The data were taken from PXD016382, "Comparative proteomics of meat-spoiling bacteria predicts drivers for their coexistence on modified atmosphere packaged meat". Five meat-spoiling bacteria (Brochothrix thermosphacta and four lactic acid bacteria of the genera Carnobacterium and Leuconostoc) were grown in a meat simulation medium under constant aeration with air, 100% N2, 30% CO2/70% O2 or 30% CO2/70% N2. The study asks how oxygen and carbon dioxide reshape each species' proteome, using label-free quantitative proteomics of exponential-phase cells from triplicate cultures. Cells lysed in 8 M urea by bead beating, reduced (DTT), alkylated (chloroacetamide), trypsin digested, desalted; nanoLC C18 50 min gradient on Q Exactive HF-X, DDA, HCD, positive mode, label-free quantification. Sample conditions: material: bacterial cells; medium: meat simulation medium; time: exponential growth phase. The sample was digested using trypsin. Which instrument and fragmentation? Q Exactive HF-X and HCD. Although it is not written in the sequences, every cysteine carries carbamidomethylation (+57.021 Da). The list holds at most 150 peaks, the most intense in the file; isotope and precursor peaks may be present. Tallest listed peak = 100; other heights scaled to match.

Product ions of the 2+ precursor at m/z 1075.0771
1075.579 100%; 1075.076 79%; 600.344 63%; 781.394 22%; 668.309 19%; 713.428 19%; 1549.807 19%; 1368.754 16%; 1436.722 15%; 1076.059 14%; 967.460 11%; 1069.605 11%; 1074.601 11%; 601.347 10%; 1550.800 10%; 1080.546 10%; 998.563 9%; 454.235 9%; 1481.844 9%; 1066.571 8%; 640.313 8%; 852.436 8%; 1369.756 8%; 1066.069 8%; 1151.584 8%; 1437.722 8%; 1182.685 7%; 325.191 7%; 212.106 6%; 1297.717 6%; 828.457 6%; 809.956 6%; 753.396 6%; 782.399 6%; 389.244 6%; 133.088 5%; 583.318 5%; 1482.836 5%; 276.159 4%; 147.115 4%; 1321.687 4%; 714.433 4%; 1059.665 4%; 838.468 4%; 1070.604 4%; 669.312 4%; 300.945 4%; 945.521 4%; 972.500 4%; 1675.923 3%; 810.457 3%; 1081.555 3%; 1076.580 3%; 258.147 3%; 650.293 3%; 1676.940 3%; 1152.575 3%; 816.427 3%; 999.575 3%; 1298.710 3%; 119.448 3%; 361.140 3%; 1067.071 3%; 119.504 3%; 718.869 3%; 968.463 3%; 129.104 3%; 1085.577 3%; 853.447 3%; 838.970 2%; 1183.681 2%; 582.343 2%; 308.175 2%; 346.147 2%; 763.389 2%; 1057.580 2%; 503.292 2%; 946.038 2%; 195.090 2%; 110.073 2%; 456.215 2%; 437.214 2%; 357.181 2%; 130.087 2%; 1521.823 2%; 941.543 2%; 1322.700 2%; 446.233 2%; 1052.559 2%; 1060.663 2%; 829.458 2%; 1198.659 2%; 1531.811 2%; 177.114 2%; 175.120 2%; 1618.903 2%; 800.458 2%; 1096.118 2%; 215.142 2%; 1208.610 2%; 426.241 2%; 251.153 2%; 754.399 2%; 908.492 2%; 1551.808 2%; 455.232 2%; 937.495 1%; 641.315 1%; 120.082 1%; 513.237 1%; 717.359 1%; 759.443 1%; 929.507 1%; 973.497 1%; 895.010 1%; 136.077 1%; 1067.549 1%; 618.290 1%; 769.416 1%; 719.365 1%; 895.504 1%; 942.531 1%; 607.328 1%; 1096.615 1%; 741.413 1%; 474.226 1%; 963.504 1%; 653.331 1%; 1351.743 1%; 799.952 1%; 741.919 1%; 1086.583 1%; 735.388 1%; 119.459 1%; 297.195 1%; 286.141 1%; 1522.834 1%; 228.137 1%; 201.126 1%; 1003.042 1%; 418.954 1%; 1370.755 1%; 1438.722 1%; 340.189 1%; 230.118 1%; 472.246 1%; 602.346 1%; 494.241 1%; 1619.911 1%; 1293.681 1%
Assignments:
m/z 110.073: imm. H
m/z 129.104: y1-H2O
m/z 130.087: y1-NH3
m/z 147.115: y1
m/z 195.090: int GH
m/z 212.106: int PN
m/z 215.142: int TL
m/z 228.137: int NL
m/z 251.153: int HI
m/z 258.147: y2-H2O
m/z 276.159: y2
m/z 286.141: int GLD
m/z 308.175: int LGH
m/z 325.191: int IPN
m/z 357.181: int NLE
m/z 361.140: b4
m/z 389.244: y3
m/z 446.233: a5
m/z 454.235: int PNLE
m/z 456.215: b5-H2O
m/z 474.226: b5
m/z 503.292: y4
m/z 513.237: b6-H2O
m/z 583.318: y5-NH3
m/z 600.344: y5
m/z 601.347: y5 iso1
m/z 602.346: y5 iso2
m/z 640.313: a7
m/z 641.315: a7 iso1
m/z 650.293: b7-H2O
m/z 668.309: b7
m/z 669.312: b7 iso1
m/z 713.428: y6
m/z 714.433: y6 iso1
m/z 718.869: b15^2+
m/z 719.365: b15^2+ iso1
m/z 753.396: a8
m/z 754.399: a8 iso1
m/z 763.389: b8-H2O
m/z 781.394: b8
m/z 782.399: b8 iso1
m/z 809.956: y15^2+
m/z 810.457: y15^2+ iso1
m/z 828.457: y7
m/z 829.458: y7 iso1
m/z 838.468: y16^2+
m/z 838.970: y16^2+ iso1
m/z 852.436: b9
m/z 853.447: b9 iso1
m/z 895.010: y17^2+
m/z 895.504: y17^2+ iso1
m/z 937.495: b19^2+
m/z 941.543: y8
m/z 967.460: b10
m/z 968.463: b10 iso1
m/z 998.563: y9
m/z 999.575: y9 iso1
m/z 1003.042: y19^2+
m/z 1066.069: parent-H2O^2+
m/z 1066.571: parent-H2O^2+ iso1
m/z 1067.071: parent-H2O^2+ iso2
m/z 1069.605: y10
m/z 1070.604: y10 iso1
m/z 1075.076: parent^2+
m/z 1075.579: parent^2+ iso1
m/z 1080.546: b11
m/z 1081.555: b11 iso1
m/z 1151.584: b12
m/z 1182.685: y11
m/z 1183.681: y11 iso1
m/z 1208.610: b13
m/z 1297.717: y12
m/z 1298.710: y12 iso1
m/z 1321.687: b14
m/z 1322.700: b14 iso1
m/z 1368.754: y13
m/z 1369.756: y13 iso1
m/z 1370.755: y13 iso2
m/z 1436.722: b15
m/z 1437.722: b15 iso1
m/z 1438.722: b15 iso2
m/z 1481.844: y14
m/z 1482.836: y14 iso1
m/z 1549.807: b16
m/z 1550.800: b16 iso1
m/z 1551.808: b16 iso2
m/z 1618.903: y15
m/z 1619.911: y15 iso1
m/z 1675.923: y16
m/z 1676.940: y16 iso1
Potential peptides:
  GSDTLGHIADIAGLDIPNLEK | 99%
Elemental formula: C93H153N25O33
Theoretical neutral mass: 2148.1063 Da
Intensity explained: 84%
Backbone bonds with an ion: 18 of 20
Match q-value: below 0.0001
Protein: Phosphopentomutase (deoB, A0A4R9CID2)
Location: 28-48
Taxon: Carnobacterium divergens